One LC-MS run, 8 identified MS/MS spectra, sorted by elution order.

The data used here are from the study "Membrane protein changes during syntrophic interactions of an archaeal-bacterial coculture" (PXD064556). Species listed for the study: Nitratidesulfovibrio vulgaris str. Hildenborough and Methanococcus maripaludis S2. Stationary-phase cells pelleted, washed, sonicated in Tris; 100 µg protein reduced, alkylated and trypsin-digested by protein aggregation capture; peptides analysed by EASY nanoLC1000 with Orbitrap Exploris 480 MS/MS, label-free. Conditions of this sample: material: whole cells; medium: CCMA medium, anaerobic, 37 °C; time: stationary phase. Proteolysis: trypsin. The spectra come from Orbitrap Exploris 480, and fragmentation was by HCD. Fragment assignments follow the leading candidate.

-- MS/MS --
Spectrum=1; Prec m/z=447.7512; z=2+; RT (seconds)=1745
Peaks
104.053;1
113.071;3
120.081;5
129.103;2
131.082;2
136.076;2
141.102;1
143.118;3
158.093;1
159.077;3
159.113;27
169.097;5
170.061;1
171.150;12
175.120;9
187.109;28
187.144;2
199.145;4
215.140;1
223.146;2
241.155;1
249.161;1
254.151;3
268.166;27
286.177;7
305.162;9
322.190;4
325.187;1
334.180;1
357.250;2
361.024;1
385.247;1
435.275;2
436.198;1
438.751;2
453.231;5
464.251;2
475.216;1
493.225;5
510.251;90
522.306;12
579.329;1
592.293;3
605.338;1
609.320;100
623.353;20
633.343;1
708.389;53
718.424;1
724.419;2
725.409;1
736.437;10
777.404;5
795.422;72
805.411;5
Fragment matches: [(175.120, "y1"), (322.190, "y2"), (453.231, "y3"), (510.251, "y4"), (609.320, "y5"), (305.162, "y5^2"), (708.389, "y6"), (795.422, "y7"), (187.109, "b2"), (286.177, "b3"), (385.247, "b4"), (158.093, "y1-NH3"), (493.225, "y4-NH3"), (592.293, "y5-NH3"), (777.404, "y7-H2O"), (169.097, "b2-H2O"), (268.166, "b3-H2O"), (159.113, "a2"), (357.250, "a4"), (171.150, "int. VV-CO"), (199.145, "int. VV"), (104.053, "imm M"), (120.081, "imm F")]
ID: VSVVGMFR
Est. probability: 0.99
Lower-ranked matches: none
PTMs: none
Molecular formula: C40H67N11O10S
Precursor error: +9.5 ppm
Matched intensity: 83%
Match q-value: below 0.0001
From protein: Uracil phosphoribosyltransferase (upp, Q72DA4)
Species: Nitratidesulfovibrio vulgaris
Probable second peptide in the scan: GTLTSFLR (2+, m/z 447.76): b2 159.077, y3 435.275, y4 522.306, y5 623.353, y6 736.437

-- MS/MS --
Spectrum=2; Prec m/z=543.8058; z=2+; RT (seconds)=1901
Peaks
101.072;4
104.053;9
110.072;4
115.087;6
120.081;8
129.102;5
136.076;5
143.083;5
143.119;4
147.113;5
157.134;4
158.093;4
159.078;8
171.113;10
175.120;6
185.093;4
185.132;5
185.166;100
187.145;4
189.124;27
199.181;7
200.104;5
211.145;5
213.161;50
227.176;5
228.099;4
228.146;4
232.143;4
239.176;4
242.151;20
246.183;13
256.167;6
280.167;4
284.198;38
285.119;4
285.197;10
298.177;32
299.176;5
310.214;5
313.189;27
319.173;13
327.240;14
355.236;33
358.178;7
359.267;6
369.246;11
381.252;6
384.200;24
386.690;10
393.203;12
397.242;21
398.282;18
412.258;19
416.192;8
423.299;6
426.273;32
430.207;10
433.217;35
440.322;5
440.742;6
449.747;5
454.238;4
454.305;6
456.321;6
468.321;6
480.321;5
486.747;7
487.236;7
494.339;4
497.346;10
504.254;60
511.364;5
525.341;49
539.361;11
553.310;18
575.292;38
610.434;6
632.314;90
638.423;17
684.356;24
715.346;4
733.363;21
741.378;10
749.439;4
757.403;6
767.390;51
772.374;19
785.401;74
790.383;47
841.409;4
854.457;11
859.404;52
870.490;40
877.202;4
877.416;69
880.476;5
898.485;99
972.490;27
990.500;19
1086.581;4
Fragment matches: [(189.124, "y2"), (228.146, "b2"), (454.238, "b4"), (553.310, "b5"), (684.356, "b6"), (785.401, "b7"), (393.203, "b7^2"), (898.485, "b8"), (449.747, "b8^2"), (171.113, "y2-H2O"), (767.390, "b7-H2O"), (384.200, "b7-H2O^2"), (880.476, "b8-H2O"), (440.742, "b8-H2O^2"), (757.403, "a7"), (870.490, "a8"), (104.053, "imm M")]
ID: ARPEVMTLLG
Est. probability: 0.99
Lower-ranked matches: none
PTMs: none
Molecular formula: C47H83N13O14S
Precursor error: +6.2 ppm
Matched intensity: 24%
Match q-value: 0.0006
From protein: AP endonuclease, family 2 (DVU_0538, Q72EN9)
Species: Nitratidesulfovibrio vulgaris
Probable second peptide in the scan: IVAAIGLLSGTGAANSGR (3+, m/z 543.31): y1 175.120, b2 213.161, y2 232.143, b3 284.198, y3 319.173, b4 355.236, y4 433.217, b5 468.321, y5 504.254, b6 525.341, y6 575.292, y7 632.314, b7 638.423, y8 733.363, y9 790.383, y10 877.416, y11 990.500

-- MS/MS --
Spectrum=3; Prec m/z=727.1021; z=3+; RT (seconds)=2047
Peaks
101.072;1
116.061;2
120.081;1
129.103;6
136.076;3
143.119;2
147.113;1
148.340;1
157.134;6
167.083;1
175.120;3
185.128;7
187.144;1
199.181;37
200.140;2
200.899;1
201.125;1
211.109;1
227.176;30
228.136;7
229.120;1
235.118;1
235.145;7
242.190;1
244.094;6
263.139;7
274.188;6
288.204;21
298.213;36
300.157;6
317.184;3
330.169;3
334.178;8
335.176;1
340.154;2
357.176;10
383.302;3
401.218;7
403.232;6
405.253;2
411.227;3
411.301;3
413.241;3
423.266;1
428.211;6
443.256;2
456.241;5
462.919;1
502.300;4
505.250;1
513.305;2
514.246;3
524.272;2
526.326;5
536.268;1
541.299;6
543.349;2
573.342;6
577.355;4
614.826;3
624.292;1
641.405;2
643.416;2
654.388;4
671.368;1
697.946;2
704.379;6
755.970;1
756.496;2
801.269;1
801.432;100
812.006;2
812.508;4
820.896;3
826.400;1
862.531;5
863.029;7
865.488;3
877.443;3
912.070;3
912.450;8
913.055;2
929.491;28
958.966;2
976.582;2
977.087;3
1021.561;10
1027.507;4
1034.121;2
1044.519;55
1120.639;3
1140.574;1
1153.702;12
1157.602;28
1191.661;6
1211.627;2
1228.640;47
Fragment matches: [(147.113, "y1"), (643.416, "y7"), (756.496, "y8"), (1153.702, "y12"), (577.355, "y12^2"), (641.405, "y13^2"), (697.946, "y14^2"), (812.006, "y16^2"), (862.531, "y17^2"), (912.070, "y18^2"), (976.582, "y19^2"), (228.136, "b2"), (357.176, "b3"), (456.241, "b4"), (129.103, "y1-H2O"), (201.125, "y2-NH3"), (211.109, "b2-NH3"), (340.154, "b3-NH3"), (200.140, "a2"), (101.072, "imm Q"), (812.508, "y16^2 M+1"), (863.029, "y17^2 M+1"), (977.087, "y19^2 M+1")]
ID: LNEVTLDLKPQTALGVVVAAK
Est. probability: 0.90
Lower-ranked matches: none
PTMs: none
Molecular formula: C98H171N25O30
Precursor error: +10.1 ppm
Matched intensity: 13%
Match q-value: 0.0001
From protein: Phosphoribosylamine--glycine ligase (purD, Q72ET0)
Species: Nitratidesulfovibrio vulgaris
Probable second peptide in the scan: LIALDQPMAVDLR (2+, m/z 727.90): y1 175.120, b2 227.176, y2 288.204, b3 298.213, y3 403.232, b4 411.301, y4 502.300, b5 526.326, y5 573.342, b6 654.388, y6 704.379, y7 801.432, y8 929.491, y9 1044.519, y10 1157.602, y11 1228.640

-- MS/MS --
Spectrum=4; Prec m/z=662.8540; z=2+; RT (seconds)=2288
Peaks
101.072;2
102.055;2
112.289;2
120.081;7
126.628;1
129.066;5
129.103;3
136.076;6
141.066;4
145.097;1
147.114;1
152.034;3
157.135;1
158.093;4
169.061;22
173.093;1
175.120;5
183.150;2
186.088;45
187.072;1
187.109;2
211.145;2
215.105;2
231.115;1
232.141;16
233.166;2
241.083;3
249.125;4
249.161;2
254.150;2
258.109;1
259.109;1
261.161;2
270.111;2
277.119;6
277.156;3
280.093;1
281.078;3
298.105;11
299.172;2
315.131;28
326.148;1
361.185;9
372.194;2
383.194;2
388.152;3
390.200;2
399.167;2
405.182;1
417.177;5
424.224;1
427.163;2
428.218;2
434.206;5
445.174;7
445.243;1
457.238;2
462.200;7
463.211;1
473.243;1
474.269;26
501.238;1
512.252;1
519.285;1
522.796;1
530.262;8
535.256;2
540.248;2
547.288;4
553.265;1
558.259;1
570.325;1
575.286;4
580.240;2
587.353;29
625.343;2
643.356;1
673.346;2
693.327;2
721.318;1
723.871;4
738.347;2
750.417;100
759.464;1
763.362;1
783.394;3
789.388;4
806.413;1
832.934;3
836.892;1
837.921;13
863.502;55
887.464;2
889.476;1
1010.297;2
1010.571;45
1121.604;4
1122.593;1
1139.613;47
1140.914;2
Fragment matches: [(175.120, "y1"), (232.141, "y2"), (361.185, "y3"), (474.269, "y4"), (587.353, "y5"), (750.417, "y6"), (863.502, "y7"), (1010.571, "y8"), (1139.613, "y9"), (186.088, "b2"), (315.131, "b3"), (462.200, "b4"), (575.286, "b5"), (738.347, "b6"), (457.238, "y4-NH3"), (570.325, "y5-NH3"), (1121.604, "y9-H2O"), (1122.593, "y9-NH3"), (169.061, "b2-NH3"), (298.105, "b3-NH3"), (445.174, "b4-NH3"), (558.259, "b5-NH3"), (721.318, "b6-NH3"), (158.093, "a2"), (434.206, "a4"), (547.288, "a5"), (187.072, "int. EG"), (233.166, "int. FI-CO"), (249.125, "int. EF-CO"), (249.161, "int. IY-CO"), (258.109, "int. QE"), (259.109, "int. EF-H2O"), (261.161, "int. FI"), (277.119, "int. EF"), (277.156, "int. IY"), (424.224, "int. FIY"), (519.285, "int. YILE"), (553.265, "int. EFIY"), (101.072, "imm Q"), (102.055, "imm E"), (120.081, "imm F"), (136.076, "imm Y")]
ID: GQEFIYILEGR
Est. probability: 0.99
Lower-ranked matches: none
PTMs: none
Molecular formula: C61H93N15O18
Precursor error: +8.4 ppm
Matched intensity: 80%
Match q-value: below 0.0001
From protein: DNA-binding protein (DVU_2251, Q729U7)
Species: Nitratidesulfovibrio vulgaris

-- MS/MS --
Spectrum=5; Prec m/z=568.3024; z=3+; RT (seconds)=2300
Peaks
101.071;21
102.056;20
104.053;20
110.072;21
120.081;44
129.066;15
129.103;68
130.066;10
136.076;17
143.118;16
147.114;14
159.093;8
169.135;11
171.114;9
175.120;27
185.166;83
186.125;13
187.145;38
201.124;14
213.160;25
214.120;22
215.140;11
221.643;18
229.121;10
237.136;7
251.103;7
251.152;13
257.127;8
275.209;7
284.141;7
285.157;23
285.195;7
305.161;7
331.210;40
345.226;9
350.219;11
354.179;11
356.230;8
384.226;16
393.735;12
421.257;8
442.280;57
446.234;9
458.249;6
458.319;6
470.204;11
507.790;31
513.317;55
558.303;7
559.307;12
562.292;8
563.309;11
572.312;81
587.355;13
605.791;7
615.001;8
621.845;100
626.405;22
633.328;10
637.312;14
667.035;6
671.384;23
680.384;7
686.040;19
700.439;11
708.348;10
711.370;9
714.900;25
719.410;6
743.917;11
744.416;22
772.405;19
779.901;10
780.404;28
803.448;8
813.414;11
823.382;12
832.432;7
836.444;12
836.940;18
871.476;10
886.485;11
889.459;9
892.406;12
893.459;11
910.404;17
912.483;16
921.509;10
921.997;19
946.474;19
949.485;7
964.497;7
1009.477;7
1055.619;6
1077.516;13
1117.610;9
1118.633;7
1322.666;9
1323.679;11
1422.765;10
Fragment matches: [(175.120, "y1"), (345.226, "y3"), (442.280, "y4"), (221.643, "y4^2"), (513.317, "y5"), (626.405, "y6"), (871.476, "y8"), (1055.619, "y10"), (129.066, "b2"), (832.432, "b8"), (946.474, "b9"), (1077.516, "b10"), (101.071, "a2"), (562.292, "prec-H2O^3"), (102.056, "imm E"), (104.053, "imm M"), (120.081, "imm F")]
ID: GADFEKLANMLAPAVR
Est. probability: 0.90
Lower-ranked matches: none
PTMs: none
Molecular formula: C75H123N21O22S
Precursor error: -1.1 ppm
Matched intensity: 22%
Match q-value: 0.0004
From protein: Acetyl-CoA decarbonylase/synthase complex subunit gamma (cdh, Q6LYL1)
Species: Methanococcus maripaludis

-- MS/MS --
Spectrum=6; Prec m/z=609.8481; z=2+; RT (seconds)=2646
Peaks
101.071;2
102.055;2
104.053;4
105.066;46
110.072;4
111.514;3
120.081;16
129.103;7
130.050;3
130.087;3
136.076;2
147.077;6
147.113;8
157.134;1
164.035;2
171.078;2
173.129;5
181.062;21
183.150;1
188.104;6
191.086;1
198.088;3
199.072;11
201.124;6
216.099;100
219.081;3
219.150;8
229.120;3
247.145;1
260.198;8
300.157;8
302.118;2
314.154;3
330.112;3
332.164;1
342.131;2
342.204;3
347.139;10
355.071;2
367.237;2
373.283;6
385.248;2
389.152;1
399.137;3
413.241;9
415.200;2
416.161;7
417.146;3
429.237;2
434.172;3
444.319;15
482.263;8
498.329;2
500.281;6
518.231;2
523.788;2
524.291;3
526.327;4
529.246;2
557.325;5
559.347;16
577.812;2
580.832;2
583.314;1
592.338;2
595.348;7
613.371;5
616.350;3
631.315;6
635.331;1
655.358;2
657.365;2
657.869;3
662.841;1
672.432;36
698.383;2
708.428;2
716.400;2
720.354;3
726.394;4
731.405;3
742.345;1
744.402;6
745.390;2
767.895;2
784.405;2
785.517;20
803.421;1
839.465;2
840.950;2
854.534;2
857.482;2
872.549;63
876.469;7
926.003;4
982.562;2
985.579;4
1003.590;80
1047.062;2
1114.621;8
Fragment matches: [(147.113, "y1"), (260.198, "y2"), (373.283, "y3"), (444.319, "y4"), (559.347, "y5"), (672.432, "y6"), (785.517, "y7"), (872.549, "y8"), (1003.590, "y9"), (216.099, "b2"), (347.139, "b3"), (434.172, "b4"), (129.103, "y1-H2O"), (130.087, "y1-NH3"), (854.534, "y8-H2O"), (985.579, "y9-H2O"), (1114.621, "y10-NH3"), (557.325, "y10-H2O^2"), (198.088, "b2-H2O"), (199.072, "b2-NH3"), (330.112, "b3-NH3"), (416.161, "b4-H2O"), (417.146, "b4-NH3"), (529.246, "b5-H2O"), (188.104, "a2"), (173.129, "int. SI-CO"), (191.086, "int. MS-CO"), (201.124, "int. SI"), (219.081, "int. MS"), (229.120, "int. LD"), (300.157, "int. LDA"), (314.154, "int. MSI-H2O"), (332.164, "int. MSI"), (342.204, "int. ILD"), (413.241, "int. ILDA"), (429.237, "int. SILD"), (101.071, "imm Q"), (104.053, "imm M")]
ID: SQMSILDALLK
Est. probability: 0.99
Lower-ranked matches: none
PTMs: none
Molecular formula: C53H95N13O17S
Precursor error: +10.4 ppm
Matched intensity: 66%
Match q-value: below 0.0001
From protein: Snf2 family protein (DVU_2085, Q72AB2)
Species: Nitratidesulfovibrio vulgaris

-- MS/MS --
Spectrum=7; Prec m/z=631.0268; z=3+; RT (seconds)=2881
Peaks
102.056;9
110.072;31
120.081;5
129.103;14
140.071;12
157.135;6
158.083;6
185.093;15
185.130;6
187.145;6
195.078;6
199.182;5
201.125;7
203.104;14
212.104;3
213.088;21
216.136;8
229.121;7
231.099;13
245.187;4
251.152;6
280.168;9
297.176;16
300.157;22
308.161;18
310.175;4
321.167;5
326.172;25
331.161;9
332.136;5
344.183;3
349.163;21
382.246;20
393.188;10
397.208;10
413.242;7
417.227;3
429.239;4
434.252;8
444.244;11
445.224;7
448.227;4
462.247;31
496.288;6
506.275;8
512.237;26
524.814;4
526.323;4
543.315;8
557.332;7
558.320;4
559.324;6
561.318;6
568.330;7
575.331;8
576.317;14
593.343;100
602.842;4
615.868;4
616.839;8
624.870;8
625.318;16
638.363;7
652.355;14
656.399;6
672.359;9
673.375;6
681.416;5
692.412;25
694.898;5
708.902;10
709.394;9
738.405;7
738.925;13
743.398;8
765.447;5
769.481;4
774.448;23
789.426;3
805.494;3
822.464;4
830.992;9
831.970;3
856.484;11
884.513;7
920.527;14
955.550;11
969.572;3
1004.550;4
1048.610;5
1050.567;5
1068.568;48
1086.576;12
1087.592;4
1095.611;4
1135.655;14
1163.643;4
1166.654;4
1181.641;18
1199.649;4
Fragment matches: [(245.187, "y2"), (382.246, "y3"), (496.288, "y4"), (593.343, "y5"), (297.176, "y5^2"), (692.412, "y6"), (805.494, "y7"), (920.527, "y8"), (1048.610, "y9"), (524.814, "y9^2"), (1135.655, "y10"), (568.330, "y10^2"), (624.870, "y11^2"), (681.416, "y12^2"), (738.925, "y13^2"), (774.448, "y14^2"), (830.992, "y15^2"), (231.099, "b2"), (344.183, "b3"), (1086.576, "b10"), (1199.649, "b11"), (576.317, "y5-NH3"), (559.324, "y10-H2O^2"), (615.868, "y11-H2O^2"), (765.447, "y14-H2O^2"), (822.464, "y15-NH3^2"), (213.088, "b2-H2O"), (326.172, "b3-H2O"), (397.208, "b4-H2O"), (512.237, "b5-H2O"), (625.318, "b6-H2O"), (738.405, "b7-H2O"), (1068.568, "b10-H2O"), (1181.641, "b11-H2O"), (102.056, "a1"), (203.104, "a2"), (157.135, "int. LA-CO"), (185.130, "int. LA"), (201.125, "int. IS"), (212.104, "int. PN"), (216.136, "int. SK"), (229.121, "int. DL"), (251.152, "int. HL"), (300.157, "int. LAD"), (331.161, "int. SKD"), (349.163, "int. PNH"), (413.242, "int. LADL"), (429.239, "int. DLIS"), (444.244, "int. ISKD"), (462.247, "int. PNHL"), (110.072, "imm H")]
ID: ETLADLISKDIVPNHLL
Est. probability: 0.99
Lower-ranked matches: none
PTMs: none
Molecular formula: C85H143N21O27
Precursor error: +6.5 ppm
Matched intensity: 68%
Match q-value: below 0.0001
From protein: Diaminopimelate decarboxylase (lysA, Q6LXZ3)
Species: Methanococcus maripaludis

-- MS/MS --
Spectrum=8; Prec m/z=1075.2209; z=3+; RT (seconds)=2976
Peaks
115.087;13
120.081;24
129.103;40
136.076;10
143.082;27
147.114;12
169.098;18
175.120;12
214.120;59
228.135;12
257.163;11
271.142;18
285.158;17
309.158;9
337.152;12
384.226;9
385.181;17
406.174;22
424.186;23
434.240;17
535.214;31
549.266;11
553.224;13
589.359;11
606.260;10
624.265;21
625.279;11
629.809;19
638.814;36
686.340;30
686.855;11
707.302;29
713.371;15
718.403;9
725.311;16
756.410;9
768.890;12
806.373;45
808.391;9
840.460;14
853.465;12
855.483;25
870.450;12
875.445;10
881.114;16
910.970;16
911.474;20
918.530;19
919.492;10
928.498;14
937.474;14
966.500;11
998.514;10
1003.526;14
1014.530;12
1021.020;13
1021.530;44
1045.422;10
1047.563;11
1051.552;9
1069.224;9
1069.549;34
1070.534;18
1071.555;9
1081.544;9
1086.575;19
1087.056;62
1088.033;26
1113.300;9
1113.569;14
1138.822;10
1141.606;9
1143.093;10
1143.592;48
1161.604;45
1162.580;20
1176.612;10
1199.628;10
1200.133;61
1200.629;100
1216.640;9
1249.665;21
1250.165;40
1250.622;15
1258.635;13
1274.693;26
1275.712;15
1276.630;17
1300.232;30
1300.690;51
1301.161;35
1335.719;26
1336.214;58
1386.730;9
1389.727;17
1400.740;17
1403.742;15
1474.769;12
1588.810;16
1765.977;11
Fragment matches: [(147.114, "y1"), (589.359, "y5"), (718.403, "y6"), (918.530, "y8"), (1047.563, "y9"), (1161.604, "y10"), (1274.693, "y11"), (1403.742, "y12"), (1474.769, "y13"), (1588.810, "y14"), (385.181, "b4"), (840.460, "b8"), (1003.526, "b9"), (1276.630, "b12"), (638.814, "b12^2"), (1389.727, "b13"), (768.890, "b14^2"), (875.445, "b16^2"), (910.970, "b17^2"), (129.103, "y1-H2O"), (1143.592, "y10-H2O"), (629.809, "b12-H2O^2"), (686.855, "b13-NH3^2"), (1069.224, "prec-H2O^3"), (1069.549, "prec-NH3^3"), (285.158, "int. VNA"), (120.081, "imm F"), (136.076, "imm Y"), (911.474, "b17^2 M+1")]
ID: NGNVVKEVYGDTIFVNAEINESLESELLK
Est. probability: 0.98
Lower-ranked matches: none
PTMs: none
Molecular formula: C142H227N35O50
Precursor error: +3.5 ppm
Matched intensity: 28%
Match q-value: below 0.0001
From protein: Tungsten containing formylmethanofuran dehydrogenase, subunit A (fwdA, Q6LXU8)
Species: Methanococcus maripaludis
Probable second peptide in the scan: QAAIPVVAFIAAGSPPMILER (2+, m/z 1076.12): y1 175.120, b3 271.142, b4 384.226, y7 855.483, y11 1141.606